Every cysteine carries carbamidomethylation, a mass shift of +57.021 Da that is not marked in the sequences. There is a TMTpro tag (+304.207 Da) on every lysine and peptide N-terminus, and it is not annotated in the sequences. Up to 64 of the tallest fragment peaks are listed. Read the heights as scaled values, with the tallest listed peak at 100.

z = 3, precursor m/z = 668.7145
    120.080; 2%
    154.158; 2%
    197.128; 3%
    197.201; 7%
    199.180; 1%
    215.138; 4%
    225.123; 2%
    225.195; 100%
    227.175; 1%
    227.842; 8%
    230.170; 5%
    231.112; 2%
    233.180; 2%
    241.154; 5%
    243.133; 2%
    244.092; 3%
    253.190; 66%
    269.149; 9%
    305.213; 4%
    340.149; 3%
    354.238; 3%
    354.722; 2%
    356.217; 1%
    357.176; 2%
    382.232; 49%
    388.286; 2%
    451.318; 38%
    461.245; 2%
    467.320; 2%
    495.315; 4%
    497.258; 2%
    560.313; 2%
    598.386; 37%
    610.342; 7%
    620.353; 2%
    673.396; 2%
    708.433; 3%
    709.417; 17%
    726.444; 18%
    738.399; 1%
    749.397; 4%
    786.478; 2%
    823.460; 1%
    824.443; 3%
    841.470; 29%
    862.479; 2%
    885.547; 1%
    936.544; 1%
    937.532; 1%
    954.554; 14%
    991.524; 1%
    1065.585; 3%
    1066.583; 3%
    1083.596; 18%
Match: SLDEIEQVILVGGATR (prob. 90%)
Chemical formula: C81[13C]7H151N21[15N]2O29 | Calculated monoisotopic mass: 2003.1224 Da | Precursor error: -0.3 ppm | Explained intensity: 4% | Neutral mass: 2003.122 Da
Annotation:
    120.080; 2% ?
    154.158; 2% ?
    197.128; 3% ?
    197.201; 7% ?
    199.180; 1% ?
    215.138; 4% ?
    225.123; 2% ?
    225.195; 100% ?
    227.175; 1% ?
    227.842; 8% ?
    230.170; 5% ?
    231.112; 2% ?
    233.180; 2% ?
    241.154; 5% ?
    243.133; 2% ?
    244.092; 3% ?
    253.190; 66% ?
    269.149; 9% ?
    305.213; 4% intact tag
    340.149; 3% ?
    354.238; 3% ?
    354.722; 2% ?
    356.217; 1% ?
    357.176; 2% ?
    382.232; 49% ?
    388.286; 2% ?
    451.318; 38% ?
    461.245; 2% y5
    467.320; 2% ?
    495.315; 4% ?
    497.258; 2% ?
    560.313; 2% y6
    598.386; 37% ?
    610.342; 7% ?
    620.353; 2% b3
    673.396; 2% y7
    708.433; 3% ?
    709.417; 17% ?
    726.444; 18% ?
    738.399; 1% ?
    749.397; 4% b4
    786.478; 2% y8
    823.460; 1% ?
    824.443; 3% ?
    841.470; 29% ?
    862.479; 2% b5
    885.547; 1% y9
    936.544; 1% ?
    937.532; 1% ?
    954.554; 14% ?
    991.524; 1% b6
    1065.585; 3% ?
    1066.583; 3% ?
    1083.596; 18% ?

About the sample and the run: organism=Homo sapiens. The study identifies TBK1 phosphorylation targets linked to ALS/FTD by comparing isogenic induced pluripotent stem cell lines with different TBK1 genotypes, both as proliferating stem cells and as induced excitatory neurons. Samples were multiplexed with TMTpro 18-plex labels and analysed by phosphoproteomics normalised to protein abundance. Sample conditions: method: TMTpro 18-plex, Orbitrap HCD MS2. The proteins had been digested by trypsin. Note that fragmentation was by HCD.